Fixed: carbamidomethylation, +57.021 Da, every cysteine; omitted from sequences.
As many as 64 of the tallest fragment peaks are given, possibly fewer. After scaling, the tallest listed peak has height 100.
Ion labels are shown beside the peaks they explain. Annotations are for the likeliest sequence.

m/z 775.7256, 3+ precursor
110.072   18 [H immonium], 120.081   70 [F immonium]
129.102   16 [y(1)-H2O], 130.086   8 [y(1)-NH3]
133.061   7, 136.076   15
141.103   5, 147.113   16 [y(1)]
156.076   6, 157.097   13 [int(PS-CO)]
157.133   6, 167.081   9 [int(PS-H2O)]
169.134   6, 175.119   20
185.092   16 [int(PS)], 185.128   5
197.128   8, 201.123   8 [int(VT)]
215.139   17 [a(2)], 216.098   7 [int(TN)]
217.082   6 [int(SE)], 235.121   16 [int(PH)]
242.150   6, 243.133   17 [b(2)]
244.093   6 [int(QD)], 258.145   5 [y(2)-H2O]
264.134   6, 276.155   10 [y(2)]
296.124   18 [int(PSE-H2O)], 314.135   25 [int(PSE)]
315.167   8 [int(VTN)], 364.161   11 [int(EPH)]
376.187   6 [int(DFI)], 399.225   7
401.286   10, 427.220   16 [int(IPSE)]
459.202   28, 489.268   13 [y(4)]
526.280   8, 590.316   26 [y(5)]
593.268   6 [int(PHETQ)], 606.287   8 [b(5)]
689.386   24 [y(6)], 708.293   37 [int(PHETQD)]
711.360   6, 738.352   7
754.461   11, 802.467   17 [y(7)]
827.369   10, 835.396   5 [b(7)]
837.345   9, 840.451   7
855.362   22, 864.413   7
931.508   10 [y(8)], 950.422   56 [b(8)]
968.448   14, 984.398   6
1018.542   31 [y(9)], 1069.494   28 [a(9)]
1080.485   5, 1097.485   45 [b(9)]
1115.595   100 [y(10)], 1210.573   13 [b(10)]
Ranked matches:
* IEPHETQDFIPSEIVTNVEK [confident]
Modified residues: none
Molecular formula: C103H161N25O36
Calculated mass: 2324.1536 Da
Precursor error: +0.6 ppm
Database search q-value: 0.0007
Stretches of unproven order: I1-E2, P3-E5, T6-Q7, N17-V18

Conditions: The study's record names Spodoptera frugiperda and Trichoplusia ni. The proteins had been digested by trypsin. These are deconvoluted peaks, so an ion of higher charge, the precursor included, can appear at its 1+ m/z.